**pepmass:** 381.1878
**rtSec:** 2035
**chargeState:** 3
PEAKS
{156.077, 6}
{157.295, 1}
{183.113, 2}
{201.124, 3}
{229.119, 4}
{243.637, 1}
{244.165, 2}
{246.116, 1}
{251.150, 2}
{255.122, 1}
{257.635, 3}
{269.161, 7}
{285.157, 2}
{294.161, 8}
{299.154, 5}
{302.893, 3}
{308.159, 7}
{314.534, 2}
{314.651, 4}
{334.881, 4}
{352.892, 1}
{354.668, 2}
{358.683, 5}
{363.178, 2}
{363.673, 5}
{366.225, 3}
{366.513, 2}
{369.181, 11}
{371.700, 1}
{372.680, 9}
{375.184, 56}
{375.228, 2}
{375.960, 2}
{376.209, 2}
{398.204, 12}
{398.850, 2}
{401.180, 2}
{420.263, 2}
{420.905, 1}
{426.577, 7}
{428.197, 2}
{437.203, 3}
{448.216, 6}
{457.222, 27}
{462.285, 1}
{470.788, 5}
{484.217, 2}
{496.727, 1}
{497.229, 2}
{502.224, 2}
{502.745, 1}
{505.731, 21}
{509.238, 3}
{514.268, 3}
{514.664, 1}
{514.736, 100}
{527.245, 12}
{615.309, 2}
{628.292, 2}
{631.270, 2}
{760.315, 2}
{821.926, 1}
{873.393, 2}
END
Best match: LDRETEELH (99%)
PTMs: none
Share of listed intensity explained: 77%
Cleavages seen: 7 of 8
From protein: Endothelial differentiation-related factor 1 (EDF1, O60869)
Location: 61-69
Measured neutral mass: 1140.542 Da
Stretches of unproven order: R3-E4
Fragment assignments:
| m/z | ion |
|---|---|
| 156.077 | y(1) |
| 201.124 | a(2) |
| 229.119 | b(2) |
| 251.150 | y(2)-18 |
| 255.122 | y(4)-18(2+) |
| 257.635 | b(4)(2+) |
| 269.161 | y(2) |
| 299.154 | b(5)-18(2+) |
| 308.159 | b(5)(2+) |
| 314.651 | y(5)(2+) |
| 363.673 | b(6)-18(2+) |
| 372.680 | b(6)(2+) |
| 375.184 | prec-18(3+) |
| 398.204 | y(3) |
| 401.180 | int(DRE) |
| 428.197 | b(7)-18(2+) |
| 437.203 | b(7)(2+) |
| 448.216 | y(7)-18(2+) |
| 457.222 | y(7)(2+) |
| 497.229 | b(4)-17 |
| 502.224 | int(DRET) |
| 505.731 | y(8)-18(2+) |
| 509.238 | y(4)-18 |
| 514.268 | b(4) |
| 514.736 | y(8)(2+) |
| 527.245 | y(4) |
| 615.309 | b(5) |
| 628.292 | y(5) |
| 873.393 | b(7) |

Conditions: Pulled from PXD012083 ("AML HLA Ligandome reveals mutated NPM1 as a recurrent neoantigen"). The sample was sourced from Homo sapiens. The sample: material: peripheral blood mononuclear cells; clinical group: acute myeloid leukemia; extract: HLA-bound peptides (immunoprecipitation). The peptides under study were measured in the absence of a protease digestion step. Fragmentation type: CID.